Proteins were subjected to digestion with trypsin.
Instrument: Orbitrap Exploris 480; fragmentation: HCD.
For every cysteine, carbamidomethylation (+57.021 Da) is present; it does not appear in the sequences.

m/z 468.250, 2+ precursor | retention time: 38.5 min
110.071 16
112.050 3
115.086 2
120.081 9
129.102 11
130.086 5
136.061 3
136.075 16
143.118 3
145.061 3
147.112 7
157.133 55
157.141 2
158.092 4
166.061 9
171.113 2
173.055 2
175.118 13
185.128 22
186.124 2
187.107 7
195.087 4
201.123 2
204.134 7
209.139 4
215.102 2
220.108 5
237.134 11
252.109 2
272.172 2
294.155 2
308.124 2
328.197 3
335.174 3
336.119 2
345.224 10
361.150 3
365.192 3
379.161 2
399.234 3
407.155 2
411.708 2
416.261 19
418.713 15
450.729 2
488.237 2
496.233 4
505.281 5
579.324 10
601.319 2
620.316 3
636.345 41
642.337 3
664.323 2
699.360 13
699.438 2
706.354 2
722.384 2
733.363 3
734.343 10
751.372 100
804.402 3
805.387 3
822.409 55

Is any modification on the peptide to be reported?
No, none.

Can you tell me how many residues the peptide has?
9 residues.

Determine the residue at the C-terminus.
The residue is arginine (R).

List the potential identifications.
LADGYAGLR
P(correct): 99%

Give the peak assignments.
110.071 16 ?
112.050 3 ?
115.086 2 ?
120.081 9 ?
129.102 11 ?
130.086 5 ?
136.061 3 ?
136.075 16 Imm-Y
143.118 3 internal GL-CO
145.061 3 internal DG-CO
147.112 7 ?
157.133 55 a2
157.141 2 ?
158.092 4 y1-NH3
166.061 9 ?
171.113 2 internal GL
173.055 2 internal DG
175.118 13 y1
185.128 22 b2
186.124 2 ?
187.107 7 ?
195.087 4 ?
201.123 2 ?
204.134 7 ?
209.139 4 ?
215.102 2 ?
220.108 5 ?
237.134 11 ?
252.109 2 ?
272.172 2 ?
294.155 2 ?
308.124 2 ?
328.197 3 y3-NH3
335.174 3 ?
336.119 2 internal DGY
345.224 10 y3
361.150 3 ?
365.192 3 ?
379.161 2 ?
399.234 3 y4-NH3
407.155 2 internal ADGY
411.708 2 y8++
416.261 19 y4
418.713 15 ?
450.729 2 ?
488.237 2 ?
496.233 4 ?
505.281 5 ?
579.324 10 y5
601.319 2 ?
620.316 3 ?
636.345 41 y6
642.337 3 ?
664.323 2 ?
699.360 13 ?
699.438 2 ?
706.354 2 ?
722.384 2 ?
733.363 3 y7-H2O
734.343 10 y7-NH3
751.372 100 y7
804.402 3 y8-H2O
805.387 3 y8-NH3
822.409 55 y8